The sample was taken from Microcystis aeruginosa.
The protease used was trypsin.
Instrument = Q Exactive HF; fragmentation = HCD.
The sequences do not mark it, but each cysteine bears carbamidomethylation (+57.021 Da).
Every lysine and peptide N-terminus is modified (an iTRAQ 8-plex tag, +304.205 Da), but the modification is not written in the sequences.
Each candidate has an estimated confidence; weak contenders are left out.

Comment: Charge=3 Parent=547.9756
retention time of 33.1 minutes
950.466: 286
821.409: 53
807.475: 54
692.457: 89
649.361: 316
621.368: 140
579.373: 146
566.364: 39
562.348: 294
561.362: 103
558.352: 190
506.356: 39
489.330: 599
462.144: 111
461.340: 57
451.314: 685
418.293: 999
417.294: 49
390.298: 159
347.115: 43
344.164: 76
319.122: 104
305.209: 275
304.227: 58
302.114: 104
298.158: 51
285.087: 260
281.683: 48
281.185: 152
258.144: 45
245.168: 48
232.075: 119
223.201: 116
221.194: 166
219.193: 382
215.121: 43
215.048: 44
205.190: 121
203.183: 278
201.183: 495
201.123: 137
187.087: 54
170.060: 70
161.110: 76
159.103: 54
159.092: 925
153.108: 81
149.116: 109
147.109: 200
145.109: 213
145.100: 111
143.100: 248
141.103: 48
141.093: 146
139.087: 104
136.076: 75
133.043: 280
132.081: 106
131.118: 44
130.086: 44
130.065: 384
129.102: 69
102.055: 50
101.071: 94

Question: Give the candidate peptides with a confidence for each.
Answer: LACWDLQK
Estimated confidence: 99%

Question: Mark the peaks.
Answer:
ion	m/z
b1	418.293
imm W	159.092
y1	451.314
b2	489.330
b3	649.361
y2-NH3	562.348
b5	950.466
imm C(cam)	133.043
tag ion	305.209
a1	390.298
y2	579.373
a3	621.368
int(AC)	232.075
int(CWD)	462.144
int(CW-CO)	319.122
y2-H2O	561.362
imm Q	101.071
y3	692.457
a2	461.340
y4	807.475
int(CW)	347.115

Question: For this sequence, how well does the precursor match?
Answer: Theoretical m/z = 547.9796, thus error = -7.3 ppm.

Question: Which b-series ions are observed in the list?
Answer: b1, b2, b3 and b5.

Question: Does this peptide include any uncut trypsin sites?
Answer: Count: 0.